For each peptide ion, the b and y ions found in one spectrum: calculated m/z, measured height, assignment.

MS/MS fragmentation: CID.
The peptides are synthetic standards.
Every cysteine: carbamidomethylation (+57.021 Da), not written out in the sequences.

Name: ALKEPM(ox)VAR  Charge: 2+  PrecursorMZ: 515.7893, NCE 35
175.119 Th, 4 (y1)
185.128 Th, 2 (b2)
221.637 Th, 1 (b4++)
246.156 Th, 2 (y2)
270.163 Th, 1 (b5++)
295.160 Th, 1 (y5++)
313.223 Th, 10 (b3)
345.224 Th, 2 (y3)
393.215 Th, 1 (b7++)
423.729 Th, 100 (y7++)
428.733 Th, 1 (b8++)
442.266 Th, 46 (b4)
480.271 Th, 11 (y8++)
492.260 Th, 1 (y4)
539.319 Th, 1 (b5)
589.313 Th, 91 (y5)
686.354 Th, 1 (b6)
718.355 Th, 49 (y6)
785.423 Th, 1 (b7)
846.450 Th, 14 (y7)
856.460 Th, 3 (b8)
959.534 Th, 1 (y8)

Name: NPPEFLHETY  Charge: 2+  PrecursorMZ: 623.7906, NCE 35
182.081 Th, 5 (y1)
212.103 Th, 7 (b2)
283.129 Th, 9 (y2)
309.156 Th, 2 (b3)
405.195 Th, 1 (y6++)
412.171 Th, 4 (y3)
418.208 Th, 3 (b7++)
438.198 Th, 4 (b4)
469.716 Th, 1 (y7++)
482.730 Th, 6 (b8++)
518.243 Th, 95 (y8++)
533.254 Th, 45 (b9++)
549.230 Th, 12 (y4)
566.769 Th, 100 (y9++)
585.267 Th, 7 (b5)
662.314 Th, 5 (y5)
698.351 Th, 4 (b6)
809.383 Th, 9 (y6)
835.410 Th, 5 (b7)
938.425 Th, 4 (y7)
964.452 Th, 7 (b8)
1035.478 Th, 49 (y8)
1065.500 Th, 9 (b9)
1132.531 Th, 1 (y9)

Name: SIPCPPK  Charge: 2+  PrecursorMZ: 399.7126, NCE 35
147.113 Th, 1 (y1)
201.123 Th, 33 (b2)
244.166 Th, 1 (y2)
251.128 Th, 1 (y4++)
299.655 Th, 100 (y5++)
341.218 Th, 1 (y3)
458.207 Th, 1 (b4)
501.249 Th, 1 (y4)
555.260 Th, 1 (b5)
598.302 Th, 86 (y5)
652.312 Th, 1 (b6)

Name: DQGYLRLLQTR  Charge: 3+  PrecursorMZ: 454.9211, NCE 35
175.119 Th, 1 (y1)
202.616 Th, 1 (y3++)
244.093 Th, 18 (b2)
259.158 Th, 1 (y4++)
276.167 Th, 1 (y2)
301.114 Th, 2 (b3)
315.700 Th, 1 (y5++)
367.185 Th, 1 (b6++)
393.751 Th, 6 (y6++)
404.225 Th, 12 (y3)
423.727 Th, 3 (b7++)
450.293 Th, 10 (y7++)
464.178 Th, 1 (b4)
480.269 Th, 3 (b8++)
517.309 Th, 2 (y4)
531.825 Th, 6 (y8++)
544.298 Th, 1 (b9++)
560.335 Th, 100 (y9++)
577.262 Th, 1 (b5)
594.822 Th, 1 (b10++)
624.365 Th, 1 (y10++)
630.393 Th, 2 (y5)
733.363 Th, 1 (b6)
846.447 Th, 1 (b7)
959.531 Th, 1 (b8)

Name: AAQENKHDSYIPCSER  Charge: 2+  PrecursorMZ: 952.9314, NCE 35
271.140 Th, 1 (b3)
304.162 Th, 1 (y2)
391.194 Th, 2 (y3)
400.183 Th, 2 (b4)
491.223 Th, 1 (b9++)
506.232 Th, 1 (y8++)
514.226 Th, 3 (b5)
551.224 Th, 3 (y4)
572.755 Th, 1 (b10++)
632.275 Th, 3 (y10++)
642.321 Th, 4 (b6)
648.277 Th, 100 (y5)
696.322 Th, 1 (y11++)
753.344 Th, 5 (y12++)
757.838 Th, 1 (b13++)
761.361 Th, 28 (y6)
779.379 Th, 1 (b7)
801.354 Th, 1 (b14++)
881.894 Th, 3 (y14++)
894.406 Th, 21 (b8)
917.413 Th, 2 (y15++)
924.424 Th, 8 (y7)
981.438 Th, 3 (b9)
1011.456 Th, 33 (y8)
1126.483 Th, 24 (y9)
1144.502 Th, 7 (b10)
1257.586 Th, 56 (b11)
1263.542 Th, 39 (y10)
1354.639 Th, 1 (b12)
1391.637 Th, 3 (y11)
1505.680 Th, 2 (y12)
1514.669 Th, 1 (b13)
1601.701 Th, 1 (b14)
1634.723 Th, 1 (y13)
1730.744 Th, 3 (b15)

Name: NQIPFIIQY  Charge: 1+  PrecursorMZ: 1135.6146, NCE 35
356.193 Th, 5 (b3)
423.224 Th, 1 (y3)
453.246 Th, 1 (b4)
536.308 Th, 1 (y4)
600.314 Th, 5 (b5)
683.376 Th, 1 (y5)
713.398 Th, 28 (b6)
780.429 Th, 100 (y6)
826.482 Th, 37 (b7)
893.513 Th, 13 (y7)
954.541 Th, 21 (b8)
1021.572 Th, 2 (y8)

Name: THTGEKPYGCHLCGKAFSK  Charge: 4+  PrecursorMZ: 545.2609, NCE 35
191.110 Th, 1 (y3++)
194.120 Th, 1 (y5+++)
199.095 Th, 1 (b4++)
218.778 Th, 1 (b6+++)
234.145 Th, 6 (y2)
239.114 Th, 41 (b2)
251.129 Th, 1 (b7+++)
266.471 Th, 1 (y7+++)
304.165 Th, 2 (y8+++)
305.484 Th, 1 (b8+++)
319.187 Th, 3 (y6++)
324.491 Th, 1 (b9+++)
327.664 Th, 1 (b6++)
340.162 Th, 7 (b3)
376.190 Th, 2 (b7++)
377.834 Th, 1 (b10+++)
381.213 Th, 2 (y3)
397.183 Th, 1 (b4)
399.202 Th, 9 (y7++)
403.195 Th, 2 (y10+++)
422.202 Th, 1 (y11+++)
423.521 Th, 7 (b11+++)
452.250 Th, 6 (y4)
455.744 Th, 53 (y8++)
457.722 Th, 3 (b8++)
461.215 Th, 5 (b12+++)
476.557 Th, 3 (y12+++)
508.908 Th, 100 (y13+++)
514.559 Th, 14 (b13+++)
524.274 Th, 26 (y9++)
526.226 Th, 37 (b5)
533.566 Th, 33 (b14+++)
551.606 Th, 4 (y14+++)
566.248 Th, 3 (b10++)
576.264 Th, 4 (b15+++)
580.345 Th, 4 (y5)
594.620 Th, 4 (y15+++)
613.627 Th, 77 (y16+++)
632.800 Th, 24 (y11++)
634.777 Th, 29 (b11++)
637.367 Th, 16 (y6)
648.966 Th, 9 (b17+++)
654.321 Th, 11 (b6)
677.977 Th, 44 (b18+++)
691.320 Th, 2 (b12++)
692.996 Th, 6 (y18+++)
714.332 Th, 14 (y12++)
751.373 Th, 1 (b7)
762.858 Th, 75 (y13++)
797.397 Th, 19 (y7)
826.905 Th, 4 (y14++)
863.893 Th, 1 (b15++)
891.427 Th, 1 (y15++)
899.412 Th, 1 (b16++)
910.482 Th, 3 (y8)
914.437 Th, 1 (b8)
972.946 Th, 1 (b17++)
1016.462 Th, 1 (b18++)
1047.540 Th, 1 (y9)
1131.489 Th, 1 (b10)

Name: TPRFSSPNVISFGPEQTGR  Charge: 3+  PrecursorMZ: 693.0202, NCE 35
199.108 Th, 1 (b2)
231.127 Th, 2 (y4++)
232.140 Th, 3 (y2)
295.158 Th, 2 (b5++)
333.188 Th, 8 (y3)
344.175 Th, 18 (y6++)
355.209 Th, 3 (b3)
372.685 Th, 10 (y7++)
387.201 Th, 4 (b7++)
444.222 Th, 5 (b8++)
446.220 Th, 17 (y8++)
461.247 Th, 14 (y4)
489.736 Th, 47 (y9++)
493.756 Th, 57 (b9++)
502.277 Th, 3 (b4)
546.278 Th, 24 (y10++)
550.298 Th, 60 (b10++)
589.309 Th, 10 (b5)
590.289 Th, 10 (y5)
593.814 Th, 22 (b11++)
667.349 Th, 62 (b12++)
676.341 Th, 38 (b6)
687.342 Th, 100 (y6)
701.360 Th, 1 (y13++)
744.363 Th, 98 (y7)
744.386 Th, 98 (b14++)
773.394 Th, 8 (b7)
788.392 Th, 4 (y15++)
808.907 Th, 16 (b15++)
872.936 Th, 12 (b16++)
887.437 Th, 5 (b8)
891.432 Th, 34 (y8)
923.460 Th, 17 (b17++)
939.977 Th, 2 (y17++)
951.971 Th, 5 (b18++)
978.464 Th, 59 (y9)
986.505 Th, 17 (b9)
988.503 Th, 6 (y18++)
1091.548 Th, 9 (y10)
1099.589 Th, 14 (b10)
1186.621 Th, 6 (b11)
1333.690 Th, 3 (b12)
1390.711 Th, 6 (b13)

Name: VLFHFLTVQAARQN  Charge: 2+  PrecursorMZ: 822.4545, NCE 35
261.119 Th, 3 (y2)
360.228 Th, 2 (b3)
417.220 Th, 21 (y3)
444.238 Th, 1 (y8++)
479.281 Th, 1 (b8++)
488.258 Th, 20 (y4)
497.287 Th, 24 (b4)
543.311 Th, 3 (b9++)
559.295 Th, 31 (y5)
574.315 Th, 1 (y10++)
614.348 Th, 1 (b11++)
642.844 Th, 60 (y11++)
644.355 Th, 57 (b5)
687.353 Th, 57 (y6)
692.398 Th, 42 (b12++)
716.378 Th, 32 (y12++)
756.428 Th, 78 (b13++)
757.440 Th, 55 (b6)
772.920 Th, 9 (y13++)
786.422 Th, 43 (y7)
858.487 Th, 18 (b7)
887.469 Th, 80 (y8)
957.556 Th, 28 (b8)
1000.553 Th, 100 (y9)
1085.614 Th, 24 (b9)
1147.622 Th, 82 (y10)
1156.651 Th, 22 (b10)
1227.688 Th, 29 (b11)
1284.681 Th, 13 (y11)
1383.790 Th, 15 (b12)
1431.749 Th, 4 (y12)
1511.848 Th, 1 (b13)
1544.833 Th, 1 (y13)

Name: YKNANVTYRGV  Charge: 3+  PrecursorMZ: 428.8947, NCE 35
136.074 Th, 3 (imm(Y))
146.586 Th, 1 (b2++)
175.108 Th, 1 (y2)
239.126 Th, 1 (b4++)
247.640 Th, 5 (y4++)
292.166 Th, 4 (b2)
296.148 Th, 9 (b5++)
298.164 Th, 42 (y5++)
345.682 Th, 33 (b6++)
347.698 Th, 12 (y6++)
396.206 Th, 34 (b7++)
404.719 Th, 1 (y7++)
406.208 Th, 2 (b3)
440.238 Th, 1 (y8++)
477.246 Th, 2 (b4)
494.272 Th, 82 (y4)
497.259 Th, 2 (y9++)
555.788 Th, 3 (b9++)
561.307 Th, 4 (y10++)
584.299 Th, 4 (b10++)
591.289 Th, 17 (b5)
595.320 Th, 100 (y5)
690.357 Th, 16 (b6)
694.388 Th, 8 (y6)
791.405 Th, 1 (b7)
808.431 Th, 1 (y7)
879.468 Th, 1 (y8)
993.511 Th, 1 (y9)

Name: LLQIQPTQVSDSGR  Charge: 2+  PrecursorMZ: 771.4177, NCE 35
227.175 Th, 1 (b2)
232.140 Th, 1 (y2)
319.172 Th, 3 (y3)
355.234 Th, 19 (b3)
425.207 Th, 1 (y8++)
434.199 Th, 1 (y4)
468.318 Th, 12 (b4)
473.733 Th, 1 (y9++)
521.231 Th, 8 (y5)
537.762 Th, 1 (y10++)
594.304 Th, 1 (y11++)
596.377 Th, 21 (b5)
620.300 Th, 6 (y6)
658.334 Th, 12 (y12++)
693.429 Th, 1 (b6)
714.876 Th, 2 (y13++)
748.358 Th, 2 (y7)
794.477 Th, 1 (b7)
849.406 Th, 2 (y8)
922.536 Th, 2 (b8)
946.459 Th, 100 (y9)
1021.604 Th, 4 (b9)
1074.517 Th, 27 (y10)
1108.636 Th, 1 (b10)
1187.601 Th, 13 (y11)
1223.663 Th, 1 (b11)
1310.695 Th, 1 (b12)
1315.660 Th, 1 (y12)
1367.717 Th, 1 (b13)
1428.744 Th, 1 (y13)